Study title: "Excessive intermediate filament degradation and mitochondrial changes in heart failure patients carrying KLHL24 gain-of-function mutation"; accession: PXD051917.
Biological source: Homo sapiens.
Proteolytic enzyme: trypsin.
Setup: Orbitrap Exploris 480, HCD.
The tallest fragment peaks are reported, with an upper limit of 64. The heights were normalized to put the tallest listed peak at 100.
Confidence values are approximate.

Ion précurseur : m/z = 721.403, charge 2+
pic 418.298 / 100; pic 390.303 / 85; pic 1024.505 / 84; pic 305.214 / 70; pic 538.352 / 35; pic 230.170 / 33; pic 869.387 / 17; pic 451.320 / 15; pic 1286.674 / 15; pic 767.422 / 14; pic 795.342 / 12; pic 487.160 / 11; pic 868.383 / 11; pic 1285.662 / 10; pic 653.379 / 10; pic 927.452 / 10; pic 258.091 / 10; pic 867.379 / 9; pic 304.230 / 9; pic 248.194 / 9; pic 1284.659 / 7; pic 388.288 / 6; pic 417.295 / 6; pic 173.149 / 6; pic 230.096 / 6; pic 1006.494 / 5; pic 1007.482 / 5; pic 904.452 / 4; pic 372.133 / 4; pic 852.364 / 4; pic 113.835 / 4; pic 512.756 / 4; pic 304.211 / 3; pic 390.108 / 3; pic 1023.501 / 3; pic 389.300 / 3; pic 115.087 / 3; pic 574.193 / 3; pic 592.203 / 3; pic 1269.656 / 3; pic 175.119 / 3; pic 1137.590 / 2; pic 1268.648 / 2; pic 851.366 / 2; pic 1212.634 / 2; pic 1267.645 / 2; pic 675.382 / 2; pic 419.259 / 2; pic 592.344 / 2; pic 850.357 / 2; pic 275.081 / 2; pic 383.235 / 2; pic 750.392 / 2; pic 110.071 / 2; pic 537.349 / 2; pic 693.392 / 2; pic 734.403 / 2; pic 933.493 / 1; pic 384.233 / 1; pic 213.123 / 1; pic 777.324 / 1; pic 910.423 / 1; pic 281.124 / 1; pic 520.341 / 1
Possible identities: {"[TMTpro]-IPC[Carbamidomethyl]NDSK[TMTpro]": "99%"}
Chemical formula: C49[13C]14H106N12[15N]4O19S | Source protein: Eukaryotic translation initiation factor 3 subunit I (EIF3I, Q13347) | Position in protein: 142-148 | Taxon: Homo sapiens | Order not fixed by the main ion series: none
Fragment ions: 230.10 -> int(PC[Carbamidomethyl]-CO), 258.09 -> int(PC[Carbamidomethyl]), 275.08 -> int(C[Carbamidomethyl]N), 305.21 -> intact tag, 372.13 -> int(PC[Carbamidomethyl]N), 390.11 -> int(C[Carbamidomethyl]ND), 390.30 -> a1, 418.30 -> b1, 451.32 -> y1, 487.16 -> int(PC[Carbamidomethyl]ND), 512.76 -> y6++, 520.34 -> y2-H2O, 538.35 -> y2, 574.19 -> int(PC[Carbamidomethyl]NDS), 653.38 -> y3, 675.38 -> b3, 750.39 -> y4-NH3, 767.42 -> y4, 904.45 -> b5, 910.42 -> y5-NH3, 927.45 -> y5, 1006.49 -> y6-H2O, 1007.48 -> y6-NH3, 1024.51 -> y6